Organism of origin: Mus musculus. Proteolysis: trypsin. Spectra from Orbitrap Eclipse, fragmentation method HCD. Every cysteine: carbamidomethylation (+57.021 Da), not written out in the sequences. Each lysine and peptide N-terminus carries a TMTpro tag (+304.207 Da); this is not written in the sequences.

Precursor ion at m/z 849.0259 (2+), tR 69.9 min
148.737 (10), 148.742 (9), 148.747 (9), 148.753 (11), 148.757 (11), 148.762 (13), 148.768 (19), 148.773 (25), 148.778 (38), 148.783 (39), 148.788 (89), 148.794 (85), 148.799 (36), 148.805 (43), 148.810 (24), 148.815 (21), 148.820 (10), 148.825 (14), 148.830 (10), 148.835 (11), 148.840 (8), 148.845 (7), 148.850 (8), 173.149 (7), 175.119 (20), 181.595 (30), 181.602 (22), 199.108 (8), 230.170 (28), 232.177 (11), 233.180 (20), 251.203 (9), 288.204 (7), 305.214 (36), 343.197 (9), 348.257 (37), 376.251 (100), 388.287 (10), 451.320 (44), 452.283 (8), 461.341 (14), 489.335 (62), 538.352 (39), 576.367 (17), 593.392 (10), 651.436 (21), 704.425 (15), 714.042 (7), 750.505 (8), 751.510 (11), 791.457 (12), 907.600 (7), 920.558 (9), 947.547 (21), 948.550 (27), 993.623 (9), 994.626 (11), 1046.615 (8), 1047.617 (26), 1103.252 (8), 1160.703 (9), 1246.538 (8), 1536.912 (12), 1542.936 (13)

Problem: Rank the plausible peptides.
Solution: AISQSGVVISK
Est. probability: 0.99
Other possibilities: none found

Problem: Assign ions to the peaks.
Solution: 305.21 = intact tag, 343.20 = internal-SGVV, 348.26 = a1, 376.25 = b1, 451.32 = y1, 461.34 = a2, 489.34 = b2, 538.35 = y2, 576.37 = b3, 651.44 = y3, 704.43 = b4, 750.51 = y4, 791.46 = b5, 947.55 = b7, 993.62 = y7, 994.63 = y7 isotope, 1046.62 = b8